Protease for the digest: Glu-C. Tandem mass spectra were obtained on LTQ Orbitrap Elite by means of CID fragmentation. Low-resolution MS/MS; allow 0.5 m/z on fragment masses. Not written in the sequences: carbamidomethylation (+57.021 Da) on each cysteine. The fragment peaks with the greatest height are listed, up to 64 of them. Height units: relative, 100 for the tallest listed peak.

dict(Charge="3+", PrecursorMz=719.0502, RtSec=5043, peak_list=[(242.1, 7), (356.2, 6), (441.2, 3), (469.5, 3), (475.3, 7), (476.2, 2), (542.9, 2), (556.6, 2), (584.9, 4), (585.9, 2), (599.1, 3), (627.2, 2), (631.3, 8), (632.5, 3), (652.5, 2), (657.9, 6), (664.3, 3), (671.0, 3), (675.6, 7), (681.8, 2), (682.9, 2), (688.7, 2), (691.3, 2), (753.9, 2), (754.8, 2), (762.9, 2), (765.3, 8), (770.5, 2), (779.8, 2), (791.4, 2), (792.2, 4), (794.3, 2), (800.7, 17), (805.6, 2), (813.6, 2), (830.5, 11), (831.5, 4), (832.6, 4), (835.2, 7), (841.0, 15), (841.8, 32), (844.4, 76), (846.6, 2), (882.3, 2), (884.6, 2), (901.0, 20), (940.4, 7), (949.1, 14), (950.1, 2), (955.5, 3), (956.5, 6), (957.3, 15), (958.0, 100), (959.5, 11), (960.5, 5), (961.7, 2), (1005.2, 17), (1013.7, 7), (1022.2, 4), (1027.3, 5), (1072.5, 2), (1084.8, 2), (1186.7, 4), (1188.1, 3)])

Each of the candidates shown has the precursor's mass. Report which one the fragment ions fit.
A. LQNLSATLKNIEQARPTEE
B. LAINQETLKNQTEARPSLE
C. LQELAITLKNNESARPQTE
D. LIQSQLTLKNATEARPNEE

Select A (LQNLSATLKNIEQARPTEE).

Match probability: 0.99
Ion assignments: 844.4 (y15(2+)), 800.7 (y14(2+)), 957.3 (y17(2+)), 841.0 (b15(2+)), 959.5 (y8), 830.5 (y7), 631.3 (y5), 475.3 (y4), 242.1 (b2), 940.4 (b17(2+)), 657.9 (y11(2+)), 356.2 (b3), 960.5 (y8+i), 831.5 (y7+i), 1186.7 (y10), 599.1 (b11(2+)), 469.5 (b4), 1072.5 (y9), 476.2 (y4+i)